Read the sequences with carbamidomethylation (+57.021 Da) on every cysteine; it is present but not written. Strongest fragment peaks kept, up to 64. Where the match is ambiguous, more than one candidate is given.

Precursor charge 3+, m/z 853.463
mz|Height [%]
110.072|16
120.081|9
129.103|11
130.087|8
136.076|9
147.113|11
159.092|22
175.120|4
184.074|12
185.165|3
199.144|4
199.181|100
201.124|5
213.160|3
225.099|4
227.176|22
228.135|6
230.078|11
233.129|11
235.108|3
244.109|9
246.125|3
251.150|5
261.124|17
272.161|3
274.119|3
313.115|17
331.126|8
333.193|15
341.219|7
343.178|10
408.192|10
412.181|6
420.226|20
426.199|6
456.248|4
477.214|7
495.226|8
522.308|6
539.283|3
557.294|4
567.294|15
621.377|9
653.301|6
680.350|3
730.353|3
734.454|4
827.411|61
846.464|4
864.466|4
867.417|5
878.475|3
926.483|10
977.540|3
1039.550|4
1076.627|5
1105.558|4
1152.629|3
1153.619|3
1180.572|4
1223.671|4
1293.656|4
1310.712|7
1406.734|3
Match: LINDTVGWVLHSALLVPYFSWK, 0.99
Calculated monoisotopic mass: 2557.3733 Da
Share of listed intensity explained: 83%
Cleavages seen: 15 of 21
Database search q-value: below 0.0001
Protein match: Delta-12 fatty acid desaturase (ods, Q7S463)
Residues: 170-191
Species: Neurospora crassa
Neutral mass: 2557.367 Da
Residues the ladder does not order: V6-H11
Annotated peaks: 199.181 (a2), 827.411 (y6), 227.176 (b2), 159.092 (immonium W), 420.226 (y3), 313.115 (internal NDT-H2O), 261.124 (internal PY), 110.072 (immonium H), 567.294 (y4), 333.193 (y2), 147.113 (y1), 233.129 (internal PY-CO), 129.103 (y1-H2O), 230.078 (internal ND), 343.178 (internal VGW), 926.483 (y7), 408.192 (internal PYF), 136.076 (immonium Y), 244.109 (internal GW), 120.081 (immonium F), 495.226 (internal PYFS), 331.126 (internal NDT), 130.087 (y1-NH3), 1310.712 (y11), 341.219 (b3), 228.135 (internal IN), 251.150 (internal LH), 201.124 (internal TV), 557.294 (b5), 1039.550 (y8), 225.099 (internal HS), 1223.671 (y10), 456.248 (b4), 272.161 (internal SAL), 274.119 (internal SW), 246.125 (internal SW-CO), 235.108 (internal FS), 539.283 (b5-H2O), 1406.734 (b13), 213.160 (internal VL), 185.165 (internal VL-CO), 1152.629 (y9), 730.353 (y5)

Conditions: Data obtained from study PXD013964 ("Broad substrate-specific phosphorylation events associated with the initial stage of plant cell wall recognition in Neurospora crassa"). Biological source: Neurospora crassa. Sample conditions: strain: FGSC 2489; genotype: wild type; medium: Vogel's salts, pre-grown on 2% sucrose; treatment: cellobiose; dose: 0.5%; time: 2 minute. The digestion used trypsin. The spectra were recorded on Q Exactive.